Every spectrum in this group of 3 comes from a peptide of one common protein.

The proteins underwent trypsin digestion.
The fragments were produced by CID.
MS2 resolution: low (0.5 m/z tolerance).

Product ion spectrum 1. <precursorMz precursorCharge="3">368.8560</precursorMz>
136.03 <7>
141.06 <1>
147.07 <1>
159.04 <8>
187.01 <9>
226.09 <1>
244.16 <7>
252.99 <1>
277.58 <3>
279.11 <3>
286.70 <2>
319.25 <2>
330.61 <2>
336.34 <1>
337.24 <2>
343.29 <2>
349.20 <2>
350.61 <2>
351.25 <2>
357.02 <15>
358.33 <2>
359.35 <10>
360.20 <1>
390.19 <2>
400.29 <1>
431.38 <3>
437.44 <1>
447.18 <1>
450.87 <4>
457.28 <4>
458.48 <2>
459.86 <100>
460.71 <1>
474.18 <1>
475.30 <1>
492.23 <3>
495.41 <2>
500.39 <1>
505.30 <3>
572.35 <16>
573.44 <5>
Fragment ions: 390.19 -> y4; 505.30 -> y5 +D; 431.38 -> y8++ +DKI; 459.86 -> y9++ +G; 187.01 -> b2 +DA; 359.35 -> b4 +GD; 159.04 -> a2; 572.35 -> a6; 360.20 -> b4 isotope
Hits: {"DAGDKIDATAK": "firm"}

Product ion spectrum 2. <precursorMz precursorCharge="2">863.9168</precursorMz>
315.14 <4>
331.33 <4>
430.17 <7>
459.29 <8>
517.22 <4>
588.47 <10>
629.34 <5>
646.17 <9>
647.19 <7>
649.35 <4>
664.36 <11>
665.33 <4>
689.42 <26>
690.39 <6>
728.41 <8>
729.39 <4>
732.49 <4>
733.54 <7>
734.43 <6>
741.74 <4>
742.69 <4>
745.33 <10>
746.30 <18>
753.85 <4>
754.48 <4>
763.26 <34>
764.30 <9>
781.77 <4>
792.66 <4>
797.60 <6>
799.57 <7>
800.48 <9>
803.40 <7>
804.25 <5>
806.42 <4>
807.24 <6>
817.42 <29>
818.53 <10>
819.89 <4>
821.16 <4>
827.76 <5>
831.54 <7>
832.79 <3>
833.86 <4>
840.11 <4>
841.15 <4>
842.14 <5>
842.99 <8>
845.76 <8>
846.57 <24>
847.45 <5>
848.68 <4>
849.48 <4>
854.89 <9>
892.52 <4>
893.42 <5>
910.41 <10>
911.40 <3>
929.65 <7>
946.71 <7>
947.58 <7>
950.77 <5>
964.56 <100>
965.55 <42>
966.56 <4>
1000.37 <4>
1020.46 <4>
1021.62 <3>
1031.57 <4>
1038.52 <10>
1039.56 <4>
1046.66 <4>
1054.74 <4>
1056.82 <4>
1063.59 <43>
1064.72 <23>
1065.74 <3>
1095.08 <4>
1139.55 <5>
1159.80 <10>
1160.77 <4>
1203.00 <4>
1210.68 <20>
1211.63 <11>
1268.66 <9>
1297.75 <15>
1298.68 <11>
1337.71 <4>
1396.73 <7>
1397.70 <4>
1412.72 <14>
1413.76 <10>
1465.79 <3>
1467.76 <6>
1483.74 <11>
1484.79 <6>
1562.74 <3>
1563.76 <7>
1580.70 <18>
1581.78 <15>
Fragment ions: 331.33 -> y3 +ALK; 459.29 -> y4 +Q; 588.47 -> y5 +E; 689.42 -> y6 +T; 817.42 -> y7 +Q; 964.56 -> y8 +F; 1063.59 -> y9 +V; 1210.68 -> y10 +F; 1297.75 -> y11 +S; 649.35 -> y11++; 1412.72 -> y12 +D; 1483.74 -> y13 +A; 315.14 -> b3 +NEA; 430.17 -> b4 +D; 517.22 -> b5 +S; 664.36 -> b6 +F; 763.26 -> b7 +V; 910.41 -> b8 +F; 1038.52 -> b9 +Q; 1139.55 -> b10 +T; 1268.66 -> b11 +E; 1396.73 -> b12 +Q; 1467.76 -> b13 +A; 1580.70 -> b14 +L; 800.48 -> y7-NH3; 947.58 -> y8-NH3; 1046.66 -> y9-NH3; 1465.79 -> y13-H2O; 646.17 -> b6-H2O; 745.33 -> b7-H2O; 746.30 -> b7-NH3; 893.42 -> b8-NH3; 1020.46 -> b9-H2O; 1562.74 -> b14-H2O; 1563.76 -> b14-NH3; 854.89 -> parent-H2O++; 665.33 -> b6 isotope; 690.39 -> y6 isotope; 764.30 -> b7 isotope; 818.53 -> y7 isotope; 911.40 -> b8 isotope; 965.55 -> y8 isotope; 1021.62 -> b9-H2O isotope; 1039.56 -> b9 isotope; 1064.72 -> y9 isotope; 1211.63 -> y10 isotope; 1298.68 -> y11 isotope; 1397.70 -> b12 isotope; 1413.76 -> y12 isotope; 1484.79 -> y13 isotope; 1581.78 -> b14 isotope
Hits: {"NEADSFVFQTEQALK": "firm"}

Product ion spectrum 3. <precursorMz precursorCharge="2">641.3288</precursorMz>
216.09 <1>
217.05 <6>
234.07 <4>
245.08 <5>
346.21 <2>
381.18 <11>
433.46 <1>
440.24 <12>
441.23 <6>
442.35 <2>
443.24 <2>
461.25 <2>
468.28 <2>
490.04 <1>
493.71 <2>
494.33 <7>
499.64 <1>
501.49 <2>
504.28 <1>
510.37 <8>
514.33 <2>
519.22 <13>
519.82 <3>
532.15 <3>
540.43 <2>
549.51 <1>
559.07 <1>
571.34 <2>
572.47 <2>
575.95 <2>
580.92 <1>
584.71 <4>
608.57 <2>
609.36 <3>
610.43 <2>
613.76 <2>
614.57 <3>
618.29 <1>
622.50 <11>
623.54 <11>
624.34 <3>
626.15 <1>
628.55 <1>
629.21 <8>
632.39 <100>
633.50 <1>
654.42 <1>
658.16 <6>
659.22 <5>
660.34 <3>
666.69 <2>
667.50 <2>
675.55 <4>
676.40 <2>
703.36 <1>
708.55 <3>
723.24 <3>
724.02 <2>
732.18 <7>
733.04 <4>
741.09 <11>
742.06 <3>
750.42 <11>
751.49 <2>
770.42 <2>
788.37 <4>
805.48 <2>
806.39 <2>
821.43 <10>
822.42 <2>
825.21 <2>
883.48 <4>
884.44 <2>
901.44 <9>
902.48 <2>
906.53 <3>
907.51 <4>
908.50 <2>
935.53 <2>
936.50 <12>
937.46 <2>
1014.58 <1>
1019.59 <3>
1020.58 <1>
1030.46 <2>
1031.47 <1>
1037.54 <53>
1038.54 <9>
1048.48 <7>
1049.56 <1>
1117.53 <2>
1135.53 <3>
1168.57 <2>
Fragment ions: 234.07 -> y2 +SK; 381.18 -> y3 +F; 494.33 -> y4 +L; 622.50 -> y5 +Q; 750.42 -> y6 +Q; 821.43 -> y7 +A; 936.50 -> y8 +D; 1037.54 -> y9 +T; 519.22 -> y9++; 245.08 -> b2 +LM; 346.21 -> b3 +T; 461.25 -> b4 +D; 532.15 -> b5 +A; 660.34 -> b6 +Q; 788.37 -> b7 +Q; 901.44 -> b8 +L; 1048.48 -> b9 +F; 1135.53 -> b10 +S; 1019.59 -> y9-H2O; 510.37 -> y9-H2O++; 883.48 -> b8-H2O; 1030.46 -> b9-H2O; 1117.53 -> b10-H2O; 632.39 -> parent-H2O++; 751.49 -> y6 isotope; 822.42 -> y7 isotope; 902.48 -> b8 isotope; 937.46 -> y8 isotope; 1020.58 -> y9-H2O isotope; 1038.54 -> y9 isotope; 1049.56 -> b9 isotope
Hits: {"LMTDAQQLFSK": "firm"}

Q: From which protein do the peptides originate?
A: Chaperone protein DnaK (dnaK, A0A1M5Z975, Butyrivibrio fibrisolvens).

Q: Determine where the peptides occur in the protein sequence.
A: NEADSFVFQTEQALK (510-524), DAGDKIDATAK (525-535), LMTDAQQLFSK (572-582).

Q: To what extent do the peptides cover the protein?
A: The covered part amounts to 37 of 624 residues (6%).